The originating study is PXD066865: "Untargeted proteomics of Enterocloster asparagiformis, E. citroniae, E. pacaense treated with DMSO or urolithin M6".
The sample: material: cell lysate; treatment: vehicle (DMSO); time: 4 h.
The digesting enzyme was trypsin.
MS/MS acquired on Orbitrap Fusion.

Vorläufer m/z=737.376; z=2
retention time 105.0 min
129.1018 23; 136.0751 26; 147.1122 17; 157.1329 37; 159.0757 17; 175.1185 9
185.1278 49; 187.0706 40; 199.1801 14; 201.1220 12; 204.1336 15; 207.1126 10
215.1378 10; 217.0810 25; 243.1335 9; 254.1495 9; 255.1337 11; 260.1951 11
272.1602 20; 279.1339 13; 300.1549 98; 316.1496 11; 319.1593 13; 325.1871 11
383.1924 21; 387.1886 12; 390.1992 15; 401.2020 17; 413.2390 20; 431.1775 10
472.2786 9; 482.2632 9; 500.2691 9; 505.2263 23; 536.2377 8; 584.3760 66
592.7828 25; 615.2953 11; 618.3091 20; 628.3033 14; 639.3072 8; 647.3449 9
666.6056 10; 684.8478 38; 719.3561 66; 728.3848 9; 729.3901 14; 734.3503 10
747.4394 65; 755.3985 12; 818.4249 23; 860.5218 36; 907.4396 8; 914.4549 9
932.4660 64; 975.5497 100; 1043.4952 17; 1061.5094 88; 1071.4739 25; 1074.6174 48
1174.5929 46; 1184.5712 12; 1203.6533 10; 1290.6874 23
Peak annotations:
m/z 129.1018: y1-H2O
m/z 147.1122: y1
m/z 159.0757: a2
m/z 187.0706: b2
m/z 201.1220: int(VT)
m/z 204.1336: y2
m/z 215.1378: int(TL)
m/z 243.1335: int(LE)
m/z 272.1602: a3
m/z 300.1549: b3
m/z 319.1593: y3
m/z 390.1992: y4
m/z 401.2020: y8-NH3^2
m/z 413.2390: b4
m/z 505.2263: y5
m/z 618.3091: y6
m/z 719.3561: y7
m/z 755.3985: b7
m/z 818.4249: y8
m/z 914.4549: y9-H2O
m/z 932.4660: y9
m/z 1043.4952: y10-H2O
m/z 1061.5094: y10
m/z 1174.5929: y11
Plausible peptides: {"DALLENVTLDADGK": 0.99}
Modified residues: none; Molecular formula: C62H104N16O25; Bond coverage: 12 of 13; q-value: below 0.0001; From protein: Phosphoenolpyruvate carboxykinase (ATP) (pckA, C0D045); Protein positions: 301-314; Protein's organism: [Clostridium] asparagiforme; Observed mass: 1472.737 Da; Order taken from the database: D1-A2
Likely interfering peptide: LASEVDIYPQVLK, 2+, precursor 737.91. Ions: b2 185.1278, y2 260.1951, b5 500.2691, y5 584.3760, b6 615.2953, b7 728.3848, y6 747.4394, y7 860.5218, y8 975.5497, y9 1074.6174, y10 1203.6533, y11 1290.6874